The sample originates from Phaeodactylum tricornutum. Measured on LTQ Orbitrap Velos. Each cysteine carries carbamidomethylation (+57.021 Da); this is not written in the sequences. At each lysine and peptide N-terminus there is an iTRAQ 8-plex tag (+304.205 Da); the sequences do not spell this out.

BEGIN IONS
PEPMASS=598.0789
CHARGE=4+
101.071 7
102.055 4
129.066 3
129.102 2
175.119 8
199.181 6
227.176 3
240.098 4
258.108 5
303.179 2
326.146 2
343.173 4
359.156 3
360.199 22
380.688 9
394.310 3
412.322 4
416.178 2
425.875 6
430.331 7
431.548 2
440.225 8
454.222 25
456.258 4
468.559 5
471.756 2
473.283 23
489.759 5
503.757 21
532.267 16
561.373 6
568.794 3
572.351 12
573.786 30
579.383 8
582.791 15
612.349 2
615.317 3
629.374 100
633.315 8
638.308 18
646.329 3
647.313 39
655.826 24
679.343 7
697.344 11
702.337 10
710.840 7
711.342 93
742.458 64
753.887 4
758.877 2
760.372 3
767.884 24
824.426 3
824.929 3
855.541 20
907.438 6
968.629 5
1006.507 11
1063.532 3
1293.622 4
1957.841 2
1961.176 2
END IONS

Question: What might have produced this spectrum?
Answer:
#1 M[Oxidation]GHNFVGTEQLLLGVIGQR	almost certain, 99%

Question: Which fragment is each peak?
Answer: 101.071 -> imm(Q); 102.055 -> imm(E); 175.119 -> y1; 199.181 -> internal LL-CO; 227.176 -> internal LL; 240.098 -> internal EQ-H2O; 258.108 -> internal EQ; 303.179 -> y2; 343.173 -> y3-NH3; 359.156 -> internal TEQ; 360.199 -> y3; 380.688 -> b4 2+; 416.178 -> internal GTEQ; 454.222 -> b5 2+; 456.258 -> y4-NH3; 473.283 -> y4; 503.757 -> b6 2+; 532.267 -> b7 2+; 572.351 -> y5; 573.786 -> b8-H2O 2+; 582.791 -> b8 2+; 612.349 -> y6-NH3; 629.374 -> y6; 638.308 -> b9-H2O 2+; 646.329 -> b3; 647.313 -> b9 2+; 702.337 -> b10-H2O 2+; 711.342 -> b10 2+; 742.458 -> y7; 758.877 -> b11-H2O 2+; 760.372 -> b4; 767.884 -> b11 2+; 824.426 -> b12 2+; 824.929 -> b12 2+ 13C; 855.541 -> y8; 907.438 -> b5; 968.629 -> y9; 1006.507 -> b6; 1063.532 -> b7; 1293.622 -> b9

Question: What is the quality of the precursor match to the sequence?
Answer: Calculated m/z 598.0795 implies an error of -1.1 ppm.

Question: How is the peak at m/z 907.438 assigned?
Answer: The m/z 907.438 peak is b5, meaning the first 5 residues (MGHNF), charge 1+.

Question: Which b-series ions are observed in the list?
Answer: b3, b4, b5, b6, b7, b8, b9, b10, b11 and b12.

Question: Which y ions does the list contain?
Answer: y1, y2, y3, y4, y5, y6, y7, y8 and y9.